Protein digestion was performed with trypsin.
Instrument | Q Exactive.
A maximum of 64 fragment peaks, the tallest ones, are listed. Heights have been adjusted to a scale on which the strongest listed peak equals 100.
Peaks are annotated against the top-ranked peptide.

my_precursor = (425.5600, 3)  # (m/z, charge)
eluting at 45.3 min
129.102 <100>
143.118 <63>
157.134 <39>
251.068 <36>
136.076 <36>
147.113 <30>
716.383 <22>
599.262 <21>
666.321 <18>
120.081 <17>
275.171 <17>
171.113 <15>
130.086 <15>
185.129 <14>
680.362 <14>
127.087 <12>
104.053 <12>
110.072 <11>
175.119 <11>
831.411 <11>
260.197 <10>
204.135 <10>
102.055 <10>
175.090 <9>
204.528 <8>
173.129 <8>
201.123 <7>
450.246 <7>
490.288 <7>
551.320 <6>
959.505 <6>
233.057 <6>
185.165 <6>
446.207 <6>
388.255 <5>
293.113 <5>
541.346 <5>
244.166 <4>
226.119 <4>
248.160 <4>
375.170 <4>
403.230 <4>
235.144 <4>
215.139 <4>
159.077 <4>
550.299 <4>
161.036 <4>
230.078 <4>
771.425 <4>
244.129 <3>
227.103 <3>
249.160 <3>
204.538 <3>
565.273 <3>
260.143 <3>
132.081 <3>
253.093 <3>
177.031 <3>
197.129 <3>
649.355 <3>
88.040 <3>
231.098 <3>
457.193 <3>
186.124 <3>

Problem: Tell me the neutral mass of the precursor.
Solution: Taking the proton mass 1.00728 off the m/z and then multiplying by 3 gives 1273.658 Da.

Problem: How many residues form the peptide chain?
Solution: 11 residues long.

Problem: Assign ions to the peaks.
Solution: y1 147.113, y2 260.197, y4 490.288, y6 716.383, y7 831.411, y8 959.505, b2 185.129, y1-18 129.102, y1-17 130.086, a2 157.134, int(MKD) 375.170, int(AMKD) 446.207, int(PETE) 457.193, imm. D 88.040, imm. E 102.055, imm. M 104.053

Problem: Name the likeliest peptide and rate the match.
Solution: {"IAMKDPETELK": 0.99}

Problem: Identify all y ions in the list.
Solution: y1, y2, y4, y6, y7 and y8.